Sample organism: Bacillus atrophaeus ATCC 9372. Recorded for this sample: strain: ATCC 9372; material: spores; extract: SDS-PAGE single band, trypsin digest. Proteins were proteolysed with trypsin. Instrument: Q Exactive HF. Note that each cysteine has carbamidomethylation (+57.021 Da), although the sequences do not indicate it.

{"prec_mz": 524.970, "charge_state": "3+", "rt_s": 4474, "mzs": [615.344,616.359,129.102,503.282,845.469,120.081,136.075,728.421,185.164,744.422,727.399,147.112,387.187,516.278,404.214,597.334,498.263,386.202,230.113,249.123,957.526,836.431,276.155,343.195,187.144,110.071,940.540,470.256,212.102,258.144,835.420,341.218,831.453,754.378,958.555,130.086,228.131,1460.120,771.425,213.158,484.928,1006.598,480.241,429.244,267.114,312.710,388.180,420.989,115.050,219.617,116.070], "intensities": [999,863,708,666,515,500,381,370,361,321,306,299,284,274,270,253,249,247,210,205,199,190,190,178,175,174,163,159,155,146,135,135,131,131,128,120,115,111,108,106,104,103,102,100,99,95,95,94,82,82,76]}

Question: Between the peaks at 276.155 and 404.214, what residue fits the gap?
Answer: Gap 128.059: glutamine (Q), residue mass 128.059.

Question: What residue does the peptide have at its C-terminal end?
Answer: Lysine, K.

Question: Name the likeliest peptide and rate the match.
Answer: KTAGASVLTQLVQEK
Est. probability: 99%

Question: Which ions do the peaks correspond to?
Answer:
- y1, 147.112
- y2, 276.155
- y3, 404.214
- y4, 503.282
- y5, 616.359
- y6, 744.422
- y7, 845.469
- y8, 958.555
- b5, 429.244
- b6, 516.278
- b7, 615.344
- b8, 728.421
- b10, 957.526
- y1-H2O, 129.102
- y1-NH3, 130.086
- y2-H2O, 258.144
- y3-H2O, 386.202
- y3-NH3, 387.187
- y6-NH3, 727.399
- y8-H2O, 940.540
- b6-H2O, 498.263
- b7-H2O, 597.334
- int VL-CO, 185.164
- int TQ-H2O, 212.102
- int VL, 213.158
- int VQ, 228.131
- int TQ, 230.113
- int QLV, 341.218
- int LTQ, 343.195
- int LVQE, 470.256

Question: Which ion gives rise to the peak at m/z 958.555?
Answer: The peak at m/z 958.555 is the ion y8, which here means the last 8 residues (LTQLVQEK), charge 1+.